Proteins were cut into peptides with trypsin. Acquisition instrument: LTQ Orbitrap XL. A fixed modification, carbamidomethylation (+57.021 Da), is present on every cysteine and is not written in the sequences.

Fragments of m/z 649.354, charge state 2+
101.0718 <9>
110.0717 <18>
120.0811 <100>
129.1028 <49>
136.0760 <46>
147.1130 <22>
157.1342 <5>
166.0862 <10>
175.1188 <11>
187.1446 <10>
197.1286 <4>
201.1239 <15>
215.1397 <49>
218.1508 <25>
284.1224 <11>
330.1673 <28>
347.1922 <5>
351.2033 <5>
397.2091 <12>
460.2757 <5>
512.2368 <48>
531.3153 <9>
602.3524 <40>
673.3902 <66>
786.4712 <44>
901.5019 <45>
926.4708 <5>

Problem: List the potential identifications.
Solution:
1. (pyro)-QATLDLAAALEAK | secure

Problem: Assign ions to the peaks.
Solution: y1 = 147.1130; y2 = 218.1508; y3 = 347.1922; y4 = 460.2757; y5 = 531.3153; y6 = 602.3524; y7 = 673.3902; y8 = 786.4712; y9 = 901.5019; b3 = 284.1224; b4 = 397.2091; b5 = 512.2368; y1-H2O = 129.1028; y2-NH3 = 201.1239; y3-NH3 = 330.1673; internal-TL-CO = 187.1446; internal-TL-H2O = 197.1286; internal-TL = 215.1397; immonium Q = 101.0718